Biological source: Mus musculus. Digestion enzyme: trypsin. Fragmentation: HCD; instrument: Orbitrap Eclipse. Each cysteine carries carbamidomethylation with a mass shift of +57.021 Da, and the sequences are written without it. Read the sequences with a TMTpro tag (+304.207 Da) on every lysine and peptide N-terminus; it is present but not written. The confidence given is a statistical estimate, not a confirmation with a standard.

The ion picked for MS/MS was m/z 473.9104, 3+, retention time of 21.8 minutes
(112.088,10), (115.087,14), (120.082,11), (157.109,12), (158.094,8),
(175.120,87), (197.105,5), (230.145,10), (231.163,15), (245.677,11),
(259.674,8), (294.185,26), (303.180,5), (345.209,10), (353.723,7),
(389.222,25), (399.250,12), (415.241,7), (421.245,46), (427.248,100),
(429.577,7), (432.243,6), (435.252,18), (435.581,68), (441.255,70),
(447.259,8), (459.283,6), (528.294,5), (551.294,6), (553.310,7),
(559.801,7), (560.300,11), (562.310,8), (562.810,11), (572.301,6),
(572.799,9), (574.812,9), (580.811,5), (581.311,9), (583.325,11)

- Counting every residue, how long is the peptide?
  The peptide has 9 residues.

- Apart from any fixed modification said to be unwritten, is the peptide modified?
  Modified: yes (phosphorylation on S3).

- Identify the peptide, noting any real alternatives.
  1. RGS[Phospho]FEAGRR | secure

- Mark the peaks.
  112.09: immonium R-NH3 | 120.08: immonium F | 157.11: y1-H2O | 158.09: y1-NH3 | 175.12: y1 | 230.15: y4++ | 231.16: b1++ | 259.67: b2++ | 294.19: b3-H3PO4++ | 432.24: b5-H3PO4++ | 441.26: precursor-H3PO4+++ | 459.28: y4

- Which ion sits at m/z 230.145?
  The signal at m/z 230.145 is annotated y4++: the last 4 residues (AGRR), charge 2+.

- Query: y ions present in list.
  y1 and y4.